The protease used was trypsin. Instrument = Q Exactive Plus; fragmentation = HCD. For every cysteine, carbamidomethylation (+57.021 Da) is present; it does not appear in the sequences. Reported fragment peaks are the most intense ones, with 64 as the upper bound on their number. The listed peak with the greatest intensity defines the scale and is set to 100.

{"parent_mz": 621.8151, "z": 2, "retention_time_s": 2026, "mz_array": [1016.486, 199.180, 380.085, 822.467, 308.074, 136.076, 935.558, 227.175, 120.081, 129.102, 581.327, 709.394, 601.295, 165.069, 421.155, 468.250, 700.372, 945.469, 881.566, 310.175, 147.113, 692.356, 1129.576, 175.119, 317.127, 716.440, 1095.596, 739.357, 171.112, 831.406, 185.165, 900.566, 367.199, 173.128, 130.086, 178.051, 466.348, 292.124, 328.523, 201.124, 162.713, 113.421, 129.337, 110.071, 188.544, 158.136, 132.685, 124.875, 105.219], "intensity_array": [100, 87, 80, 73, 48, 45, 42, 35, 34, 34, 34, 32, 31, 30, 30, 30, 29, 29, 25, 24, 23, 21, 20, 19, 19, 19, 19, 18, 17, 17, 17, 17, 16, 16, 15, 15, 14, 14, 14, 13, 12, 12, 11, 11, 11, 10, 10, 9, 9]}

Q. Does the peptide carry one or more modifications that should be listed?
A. Yes. Modification list: oxidation on M1.

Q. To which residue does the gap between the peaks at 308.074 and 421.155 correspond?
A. A gap of 113.081 fits leucine or isoleucine (L/I), residue mass 113.084.

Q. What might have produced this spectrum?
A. M(+15.99)CLLQITGYK
Confidence in the match: 0.99
Lower-ranked matches: n/a

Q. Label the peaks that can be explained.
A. y1 = 147.113; y2 = 310.175; y3 = 367.199; y4 = 468.250; y5 = 581.327; y6 = 709.394; y7 = 822.467; y8 = 935.558; y9 = 1095.596; b2 = 308.074; b3 = 421.155; y1-18 = 129.102; y1-17 = 130.086; y6-17 = 692.356; imm. Y = 136.076

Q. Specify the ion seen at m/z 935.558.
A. m/z 935.558 is labelled y8, which refers to the last 8 residues (LLQITGYK), charge 1+.

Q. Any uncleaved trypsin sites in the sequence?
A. It has none.

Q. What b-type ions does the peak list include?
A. b2 and b3.

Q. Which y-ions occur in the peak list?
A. y1, y2, y3, y4, y5, y6, y7, y8 and y9.